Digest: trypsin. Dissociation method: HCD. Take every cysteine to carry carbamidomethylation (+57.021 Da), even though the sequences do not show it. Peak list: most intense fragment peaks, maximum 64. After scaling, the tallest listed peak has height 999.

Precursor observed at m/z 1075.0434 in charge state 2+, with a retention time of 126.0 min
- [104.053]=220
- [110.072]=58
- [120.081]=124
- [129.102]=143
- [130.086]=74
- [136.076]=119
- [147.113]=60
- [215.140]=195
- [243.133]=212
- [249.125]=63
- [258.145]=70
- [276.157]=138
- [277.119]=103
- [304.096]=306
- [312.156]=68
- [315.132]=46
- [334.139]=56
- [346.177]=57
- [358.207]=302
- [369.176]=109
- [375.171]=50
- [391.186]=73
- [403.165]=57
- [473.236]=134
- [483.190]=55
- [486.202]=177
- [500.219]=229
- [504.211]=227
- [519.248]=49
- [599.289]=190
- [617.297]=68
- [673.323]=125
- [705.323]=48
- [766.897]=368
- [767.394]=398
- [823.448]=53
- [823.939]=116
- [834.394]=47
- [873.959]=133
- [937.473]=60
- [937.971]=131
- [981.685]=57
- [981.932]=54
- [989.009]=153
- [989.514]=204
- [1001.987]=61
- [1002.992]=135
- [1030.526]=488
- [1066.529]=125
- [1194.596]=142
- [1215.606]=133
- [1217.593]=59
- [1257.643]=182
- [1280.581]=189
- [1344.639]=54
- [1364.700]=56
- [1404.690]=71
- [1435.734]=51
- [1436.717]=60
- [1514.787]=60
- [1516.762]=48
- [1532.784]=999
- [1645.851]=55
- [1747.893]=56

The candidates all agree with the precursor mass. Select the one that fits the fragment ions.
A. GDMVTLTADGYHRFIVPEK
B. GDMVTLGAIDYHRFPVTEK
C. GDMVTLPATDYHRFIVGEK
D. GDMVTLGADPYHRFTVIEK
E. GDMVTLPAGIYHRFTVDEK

Selected: E, GDMVTLPAGIYHRFTVDEK. A count of matched b and y ions gives 14 for A, 14 for B, 16 for C, 14 for D and 18 for E.

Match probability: 99%
Fragment ions:
1532.78  y13
767.39  y13^2 iso1
766.90  y13^2
304.10  b3
504.21  b5
104.05  imm M
989.51  y17^2 iso1
215.14  int(TL)
599.29  b6-H2O
486.20  b5-H2O
989.01  y17^2
129.10  y1-H2O
1194.60  y9
276.16  y2
873.96  y15^2
937.97  b17^2 iso1
1066.53  precursor-NH3^2
120.08  imm F
136.08  imm Y
130.09  y1-NH3
391.19  y3
258.15  y2-H2O
617.30  b6
249.13  int(FT)
1001.99  b18^2
147.11  y1
937.47  b17^2
1514.79  y13-H2O
110.07  imm H
403.17  b4
1364.70  y11
1645.85  y14
823.45  y14^2
1435.73  y12
375.17  a4